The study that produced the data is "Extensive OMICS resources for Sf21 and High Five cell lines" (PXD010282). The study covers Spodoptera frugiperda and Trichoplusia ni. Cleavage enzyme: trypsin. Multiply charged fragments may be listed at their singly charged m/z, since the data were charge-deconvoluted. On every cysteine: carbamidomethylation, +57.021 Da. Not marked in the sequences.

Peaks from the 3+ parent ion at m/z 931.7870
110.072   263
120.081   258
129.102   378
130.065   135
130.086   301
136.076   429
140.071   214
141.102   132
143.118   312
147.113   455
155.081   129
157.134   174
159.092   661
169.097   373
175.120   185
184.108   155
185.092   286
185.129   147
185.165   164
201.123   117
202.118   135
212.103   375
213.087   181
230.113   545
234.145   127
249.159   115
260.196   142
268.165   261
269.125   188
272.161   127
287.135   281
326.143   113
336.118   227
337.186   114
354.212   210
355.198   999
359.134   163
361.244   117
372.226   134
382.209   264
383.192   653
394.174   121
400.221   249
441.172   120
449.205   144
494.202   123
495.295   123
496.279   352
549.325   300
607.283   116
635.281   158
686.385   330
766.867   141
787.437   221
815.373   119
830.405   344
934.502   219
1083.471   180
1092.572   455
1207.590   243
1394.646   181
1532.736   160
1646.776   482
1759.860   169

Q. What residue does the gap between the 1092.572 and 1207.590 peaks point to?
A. The spacing comes out at 115.018. That corresponds to aspartate (D), residue mass 115.027.

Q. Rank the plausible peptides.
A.
- QTGIIYGDWLGGPNNDGTFTHSTTIK [secure, 99%]

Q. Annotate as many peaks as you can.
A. imm. W at 159.092, b4-NH3 at 383.192, b2 at 230.113, y16 at 1646.776, y10 at 1092.572, y1 at 147.113, imm. Y at 136.076, y1-H2O at 129.102, b2-H2O at 212.103, b5-NH3 at 496.279, b8-H2O at 830.405, y6 at 686.385, y1-NH3 at 130.086, y5 at 549.325, b3 at 287.135, b4-H2O at 382.209, imm. H at 110.072, imm. F at 120.081, b4 at 400.221, y11 at 1207.590, int(YGD) at 336.118, y7 at 787.437, y8 at 934.502, b3-H2O at 269.125, b2-NH3 at 213.087, y17 at 1759.860, int(GDW) at 359.134, y14 at 1532.736, int(IYGD) at 449.205, y2 at 260.196, y14²⁺ at 766.867, a2 at 202.118, a4 at 372.226, int(GP) at 155.081, int(TGI) at 272.161, b5-H2O at 495.295, int(PNND) at 441.172, y16-NH3²⁺ at 815.373, y3 at 361.244, int(PNN) at 326.143

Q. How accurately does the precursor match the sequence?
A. The theoretical value, m/z 931.7875, yields a relative error of -0.5 ppm.